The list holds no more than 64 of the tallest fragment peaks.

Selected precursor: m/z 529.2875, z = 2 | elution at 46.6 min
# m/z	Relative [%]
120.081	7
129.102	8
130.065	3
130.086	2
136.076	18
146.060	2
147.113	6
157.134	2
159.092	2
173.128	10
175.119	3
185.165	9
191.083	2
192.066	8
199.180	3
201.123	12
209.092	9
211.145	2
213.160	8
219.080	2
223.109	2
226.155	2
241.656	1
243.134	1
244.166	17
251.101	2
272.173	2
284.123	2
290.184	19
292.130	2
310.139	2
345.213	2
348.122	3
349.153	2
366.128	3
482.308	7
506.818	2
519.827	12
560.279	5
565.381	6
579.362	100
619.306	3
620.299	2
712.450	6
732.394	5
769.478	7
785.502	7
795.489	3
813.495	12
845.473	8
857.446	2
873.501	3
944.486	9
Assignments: 579.362 = y5 | 290.184 = y5^2 | 136.076 = imm Y | 201.123 = b2 | 173.128 = a2 | 944.486 = y8 | 482.308 = y4 | 366.128 = int SYD | 175.119 = y1 | 348.122 = int SYD-H2O | 272.173 = y2 | 857.446 = y7 | 223.109 = int SY-CO | 211.145 = int PL | 310.139 = int DPP | 251.101 = int SY | 241.656 = y4^2
Candidate peptides:
#1 ISYDPPLPR (secure)
PTMs: none; Elemental formula: C49H76N12O14; Theoretical neutral mass: 1056.5604 Da; Precursor error: +0.0 ppm; Backbone bonds with an ion: 6 of 8; Measured neutral mass: 1056.560 Da

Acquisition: Digestion of the proteins employed trypsin. Fragmentation: HCD; instrument: Q Exactive.